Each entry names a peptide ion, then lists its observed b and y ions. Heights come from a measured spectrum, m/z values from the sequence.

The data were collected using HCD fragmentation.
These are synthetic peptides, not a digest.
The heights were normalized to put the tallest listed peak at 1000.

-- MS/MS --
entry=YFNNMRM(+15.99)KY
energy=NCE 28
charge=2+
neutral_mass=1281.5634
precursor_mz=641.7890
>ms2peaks
1119.507,195 y8
1101.497,54 b8
972.439,994 y7
858.396,313 y6
826.366,125 b6
744.353,168 y5
613.313,143 y4
560.257,1000 y8²⁺
551.252,282 b8²⁺
539.225,52 b4
486.723,447 y7²⁺
457.212,44 y3
429.702,48 y6²⁺
425.182,115 b3
311.139,476 b2
310.176,165 y2
182.081,129 y1

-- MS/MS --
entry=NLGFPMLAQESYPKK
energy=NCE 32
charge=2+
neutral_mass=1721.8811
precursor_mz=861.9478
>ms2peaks
1495.761,113 y13
1438.740,43 y12
1291.672,1000 y11
1194.619,82 y10
1063.578,162 y9
950.494,198 y8
879.457,84 y7
844.439,22 b8
804.926,12 y14²⁺
773.401,11 b7
751.398,68 y6
748.384,37 y13²⁺
719.874,66 y12²⁺
660.317,20 b6
646.339,324 y11²⁺
622.356,94 y5
535.324,54 y4
432.224,68 b4
372.261,211 y3
285.156,707 b3
275.208,20 y2
228.134,937 b2
147.113,28 y1

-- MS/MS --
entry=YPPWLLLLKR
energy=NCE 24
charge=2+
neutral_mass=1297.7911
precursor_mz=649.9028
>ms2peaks
1124.687,12 b9
1038.682,1000 y8
996.592,13 b8
941.629,54 y7
883.508,13 b7
770.424,31 b6
755.550,76 y6
657.340,57 b5
642.466,61 y5
568.371,833 y9²⁺
544.255,25 b4
529.382,44 y4
519.845,422 y8²⁺
416.298,25 y3
358.176,14 b3
303.214,15 y2
261.123,421 b2
175.119,48 y1

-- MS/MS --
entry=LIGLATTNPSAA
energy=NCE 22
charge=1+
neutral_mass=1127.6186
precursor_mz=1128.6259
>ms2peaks
1039.578,382 b11
1015.542,7 y11
968.541,117 b10
902.458,241 y10
881.509,83 b9
845.436,44 y9
784.456,1000 b8
732.352,187 y8
670.413,172 b7
661.315,241 y7
569.366,107 b6
560.267,138 y6
468.318,86 b5
459.220,237 y5
397.281,31 b4
345.177,323 y4
284.197,17 b3
248.124,7 y3
227.175,5 b2

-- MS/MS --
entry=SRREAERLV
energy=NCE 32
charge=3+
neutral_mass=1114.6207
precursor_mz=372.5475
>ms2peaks
729.364,182 b6
716.394,375 y6
600.321,76 b5
587.351,876 y5
516.314,1000 y4
499.778,118 b8²⁺
443.236,125 b7²⁺
436.751,425 y7²⁺
400.242,82 b3
387.271,512 y3
365.186,871 b6²⁺
300.664,199 b5²⁺
265.146,340 b4²⁺
244.140,238 b2
231.170,182 y2
200.624,658 b3²⁺
118.086,537 y1

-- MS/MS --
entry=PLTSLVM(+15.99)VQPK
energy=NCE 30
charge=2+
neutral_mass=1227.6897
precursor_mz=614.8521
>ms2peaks
1131.644,119 y10
1018.560,686 y9
917.512,260 y8
717.396,309 y6
618.328,265 y5
512.308,86 b5
471.293,56 y4
399.224,90 b4
372.224,97 y3
312.192,289 b3
244.166,544 y2
211.144,1000 b2
147.113,798 y1

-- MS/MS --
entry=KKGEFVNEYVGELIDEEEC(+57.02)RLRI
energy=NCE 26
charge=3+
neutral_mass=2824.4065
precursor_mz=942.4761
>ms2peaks
1349.163,142 y22²⁺
1285.116,1000 y21²⁺
1256.605,46 y20²⁺
1192.083,403 y19²⁺
1118.549,397 y18²⁺
1104.547,52 y8
1069.015,570 y17²⁺
1011.994,160 y16²⁺
947.472,254 y15²⁺
932.484,85 b8
865.941,94 y14²⁺
861.441,54 b15²⁺
846.461,41 y6
816.406,124 y13²⁺
803.927,50 b14²⁺
803.441,66 b7
747.385,44 b13²⁺
723.375,111 y11²⁺
689.398,224 b6
590.330,184 b5
552.777,634 y8²⁺
488.256,103 y7²⁺
443.261,222 b4
423.734,104 y6²⁺
401.287,31 y3
359.213,164 y5²⁺
314.219,51 b3
257.197,498 b2
129.102,533 b2²⁺

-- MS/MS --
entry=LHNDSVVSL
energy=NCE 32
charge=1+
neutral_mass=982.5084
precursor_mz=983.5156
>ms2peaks
870.432,145 y8
852.421,136 b8
765.389,521 b7
666.321,725 b6
567.252,478 b5
480.220,447 b4
365.193,291 b3
251.150,1000 b2
219.134,22 y2

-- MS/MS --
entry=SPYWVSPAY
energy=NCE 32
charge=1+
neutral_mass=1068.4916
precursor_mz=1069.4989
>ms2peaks
720.335,164 b6
633.303,428 b5
534.235,712 b4
437.203,297 y4
350.171,368 y3
348.155,1000 b3
253.118,79 y2
185.092,286 b2
182.081,24 y1